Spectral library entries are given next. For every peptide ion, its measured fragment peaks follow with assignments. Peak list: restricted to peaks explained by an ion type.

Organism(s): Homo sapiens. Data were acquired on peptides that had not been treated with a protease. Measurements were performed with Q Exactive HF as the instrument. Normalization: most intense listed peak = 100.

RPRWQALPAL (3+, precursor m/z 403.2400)
84.045:1 "Q-17 immonium" | 86.097:100 "L/I immonium" | 132.102:56 "y1" | 141.103:2 "PA-28 internal" | 169.098:1 "PA internal" | 300.193:1 "y3"
362.703:2 "b5^2" | 767.443:20 "a6" | 778.412:2 "b6-17" | 795.440:57 "b6" | 880.528:50 "a7" | 891.488:2 "b7-17"
908.521:86 "b7" | 1005.575:67 "b8" | 1048.618:86 "a9" | 1076.616:57 "b9"
Estimated probability: 98%

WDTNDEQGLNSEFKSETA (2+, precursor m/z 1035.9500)
159.092:66 "W immonium" | 189.087:6 "DT-28 internal" | 191.103:38 "y2" | 216.099:8 "TN internal" | 217.082:21 "DT internal" | 276.172:25 "FK internal"
302.114:33 "b2" | 313.115:8 "DTN-18 internal" | 331.125:33 "DTN internal" | 389.168:8 "y4-18" | 403.162:20 "b3" | 446.223:6 "KSET internal"
460.169:7 "TNDE internal" | 478.195:7 "NSEF internal" | 492.246:8 "SEFK internal" | 500.176:8 "b4-17" | 535.273:84 "y5" | 615.206:30 "b5-17"
632.232:29 "b5" | 682.341:50 "y6" | 743.262:11 "b6-18" | 744.254:21 "b6-17" | 761.276:7 "b6" | 811.381:15 "y7"
872.309:19 "b7-17" | 889.338:10 "b7" | 898.416:57 "y8" | 994.458:6 "y9-18" | 1012.459:86 "y9" | 1059.434:7 "b9"
1125.540:11 "y10" | 1182.564:100 "y11" | 1293.598:59 "y12-17" | 1310.626:17 "y12" | 1372.524:7 "b12-17" | 1421.651:8 "y13-18"
1554.686:11 "y14"
Estimated probability: 99%